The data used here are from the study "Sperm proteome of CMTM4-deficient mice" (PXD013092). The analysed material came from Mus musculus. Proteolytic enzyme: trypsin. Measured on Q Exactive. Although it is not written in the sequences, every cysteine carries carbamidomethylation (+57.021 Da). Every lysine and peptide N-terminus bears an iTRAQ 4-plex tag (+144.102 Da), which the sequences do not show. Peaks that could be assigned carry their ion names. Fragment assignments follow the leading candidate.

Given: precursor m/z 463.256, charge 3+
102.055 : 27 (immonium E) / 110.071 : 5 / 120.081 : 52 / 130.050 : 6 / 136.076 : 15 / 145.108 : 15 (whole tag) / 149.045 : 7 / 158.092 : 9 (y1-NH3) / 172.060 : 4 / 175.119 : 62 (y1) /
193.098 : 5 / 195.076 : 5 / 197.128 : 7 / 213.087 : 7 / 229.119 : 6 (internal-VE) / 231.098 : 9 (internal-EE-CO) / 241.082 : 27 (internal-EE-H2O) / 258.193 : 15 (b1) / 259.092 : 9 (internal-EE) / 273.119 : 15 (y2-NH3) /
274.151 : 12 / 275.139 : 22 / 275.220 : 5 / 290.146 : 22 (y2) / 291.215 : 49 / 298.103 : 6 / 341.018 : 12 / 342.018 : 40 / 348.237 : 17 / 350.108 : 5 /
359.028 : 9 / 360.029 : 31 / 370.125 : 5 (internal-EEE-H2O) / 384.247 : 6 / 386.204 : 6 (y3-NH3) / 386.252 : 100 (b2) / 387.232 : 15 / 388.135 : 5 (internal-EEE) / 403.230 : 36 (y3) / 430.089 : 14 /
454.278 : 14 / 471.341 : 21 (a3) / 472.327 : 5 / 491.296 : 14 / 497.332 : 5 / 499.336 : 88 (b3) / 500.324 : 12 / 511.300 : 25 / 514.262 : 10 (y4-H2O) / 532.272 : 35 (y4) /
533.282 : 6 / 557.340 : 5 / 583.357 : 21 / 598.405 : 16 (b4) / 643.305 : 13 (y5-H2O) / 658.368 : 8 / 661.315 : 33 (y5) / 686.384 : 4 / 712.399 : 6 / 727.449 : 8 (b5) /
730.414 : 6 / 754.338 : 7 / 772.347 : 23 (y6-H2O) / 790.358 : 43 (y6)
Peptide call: IQLVEEELDR 99%
Bond coverage: 9 of 9; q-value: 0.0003